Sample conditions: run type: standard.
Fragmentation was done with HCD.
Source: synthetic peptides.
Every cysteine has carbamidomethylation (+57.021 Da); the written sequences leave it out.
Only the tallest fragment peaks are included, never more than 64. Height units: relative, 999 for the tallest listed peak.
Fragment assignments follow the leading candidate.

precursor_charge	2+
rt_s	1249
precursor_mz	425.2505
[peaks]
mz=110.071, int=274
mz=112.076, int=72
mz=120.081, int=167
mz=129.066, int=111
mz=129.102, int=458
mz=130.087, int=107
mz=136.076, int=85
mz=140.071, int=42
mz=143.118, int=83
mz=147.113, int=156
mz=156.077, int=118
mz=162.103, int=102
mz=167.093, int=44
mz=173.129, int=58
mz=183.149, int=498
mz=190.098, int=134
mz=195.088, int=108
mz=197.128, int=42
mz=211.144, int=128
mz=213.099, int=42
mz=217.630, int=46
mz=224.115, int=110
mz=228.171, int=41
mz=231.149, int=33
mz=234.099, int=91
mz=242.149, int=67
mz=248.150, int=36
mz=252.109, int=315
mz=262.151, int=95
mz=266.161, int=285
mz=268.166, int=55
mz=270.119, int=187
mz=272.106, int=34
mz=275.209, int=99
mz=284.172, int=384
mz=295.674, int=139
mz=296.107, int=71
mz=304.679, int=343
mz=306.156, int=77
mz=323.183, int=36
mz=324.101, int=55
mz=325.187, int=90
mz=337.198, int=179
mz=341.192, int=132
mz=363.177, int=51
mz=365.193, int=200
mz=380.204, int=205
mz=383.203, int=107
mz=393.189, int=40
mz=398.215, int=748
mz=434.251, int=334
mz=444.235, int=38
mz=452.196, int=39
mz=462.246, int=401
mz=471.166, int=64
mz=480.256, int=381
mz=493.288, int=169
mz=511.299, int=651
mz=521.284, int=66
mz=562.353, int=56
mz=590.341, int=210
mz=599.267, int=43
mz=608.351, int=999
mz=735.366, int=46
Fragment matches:
- 147.113: y1+
- 284.172: y2+
- 341.192: y3+
- 398.215: y4+
- 511.299: y5+
- 608.351: y6+
- 304.679: y6++
- 129.066: b2+
- 242.149: b3+
- 129.102: y1-H2O+
- 130.087: y1-NH3+
- 266.161: y2-H2O+
- 323.183: y3-H2O+
- 380.204: y4-H2O+
- 252.109: internal GGH
- 268.166: internal GLP
- 325.187: internal PLGG
- 365.193: internal LGGH
- 462.246: internal PLGGH
- 110.071: immonium H
Leading candidate: AGLPLGGHK - 99%
Mods: none
Monoisotopic mass: 848.4868 Da
Backbone bonds with an ion: 7 of 8
Neutral mass: 848.486 Da
Order not shown by the fragments: A1-G2